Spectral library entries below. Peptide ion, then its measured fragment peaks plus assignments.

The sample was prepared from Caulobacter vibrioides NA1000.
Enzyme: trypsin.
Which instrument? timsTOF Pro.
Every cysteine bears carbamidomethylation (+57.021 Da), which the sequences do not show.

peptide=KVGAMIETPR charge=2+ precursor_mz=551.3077
> 205.094 1.65
> 242.192 2.24
> 332.217 1.95
> 355.208 2.24 "y(3)-H2O"
> 356.226 2.96 "b(4)"
> 373.208 3.22
> 373.222 3.05 "y(3)"
> 374.220 3.09
> 438.213 1.65
> 452.232 3.09
> 460.595 1.65
> 468.259 1.82
> 470.240 3.30 "b(5)-NH3"
> 487.123 2.24
> 489.215 1.73
> 490.031 2.20
> 502.261 2.84 "y(4)"
> 502.280 1.69
> 533.296 2.37
> 542.304 3.85 "prec-H2O²⁺"
> 542.794 1.86 "prec-NH3²⁺"
> 556.279 2.16
> 600.324 1.78
> 600.375 1.65
> 615.343 7.11 "y(5)"
> 701.393 2.07
> 730.392 2.50
> 746.363 2.50
> 746.386 17.57 "y(6)"
> 746.541 2.37
> 817.416 4.57 "y(7)"
> 817.440 5.84
> 830.399 8.29
> 874.446 35.84 "y(8)"
> 876.431 4.49
> 918.398 2.03
> 930.506 1.86
> 973.509 22.64 "y(9)"
> 975.545 3.77
> 1101.606 100.00 "prec"
Est. probability: 99%

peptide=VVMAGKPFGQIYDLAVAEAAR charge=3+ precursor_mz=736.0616
> 254.147 5.34
> 270.177 5.27
> 272.128 5.78
> 330.181 10.17 "b(3)"
> 383.190 5.78
> 393.189 5.42
> 446.234 16.98 "y(4)"
> 497.227 4.98
> 517.271 56.74 "y(5)"
> 549.284 4.98
> 566.254 4.90
> 566.318 5.34
> 616.343 51.90 "y(6)"
> 617.363 6.08
> 654.830 4.98
> 664.346 6.44
> 687.380 65.53 "y(7)"
> 714.323 5.42
> 714.386 5.71
> 728.362 4.98
> 746.897 4.98
> 800.466 26.93 "y(8)"
> 903.479 10.03 "y(17)²⁺"
> 915.493 33.45 "y(9)"
> 916.466 8.34
> 930.478 7.98 "y(18)-NH3²⁺"
> 939.501 27.37
> 995.515 5.27 "y(19)-H2O²⁺"
> 1006.507 5.49
> 1015.536 6.73 "b(10)"
> 1044.998 4.98
> 1054.541 5.49
> 1071.506 5.34
> 1078.557 17.64 "y(10)"
> 1128.621 5.05 "b(11)"
> 1210.579 6.73
> 1406.722 24.74 "b(13)"
> 1470.660 11.93
> 1473.767 10.98
> 2008.027 100.00 "y(19)"
Est. probability: 99%

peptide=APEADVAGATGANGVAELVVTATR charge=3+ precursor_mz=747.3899
> 347.203 7.73 "y(3)"
> 357.175 5.38 "int ADVA"
> 369.185 3.86
> 448.250 33.96 "y(4)"
> 484.204 6.13 "b(5)"
> 497.232 3.98
> 547.320 73.19 "y(5)"
> 547.350 3.86
> 555.259 11.40
> 563.765 4.58
> 583.272 31.47 "b(6)"
> 601.288 4.09
> 609.789 3.90
> 626.312 13.82 "a(7)"
> 641.311 16.36
> 646.390 60.40 "y(6)"
> 650.865 4.32 "y(13)²⁺"
> 654.307 10.86 "b(7)"
> 699.321 9.16
> 711.336 9.92 "b(8)"
> 759.476 39.65 "y(7)"
> 782.368 15.15 "b(9)"
> 788.893 5.26
> 798.397 4.70
> 865.411 6.32 "b(10)-H2O"
> 885.409 5.72
> 888.519 17.83 "y(8)"
> 889.507 4.62
> 940.435 10.86 "b(11)"
> 959.553 60.94 "y(9)"
> 1011.474 10.26 "b(12)"
> 1115.637 4.73 "y(11)"
> 1182.538 100.00 "b(14)"
> 1183.558 6.85
> 1235.593 6.96
> 1282.614 6.36
> 1352.646 16.55 "b(16)"
> 1463.676 15.08 "b(17)-H2O"
> 1481.702 22.99 "b(17)"
> 1693.850 7.54 "b(19)"
Est. probability: 99%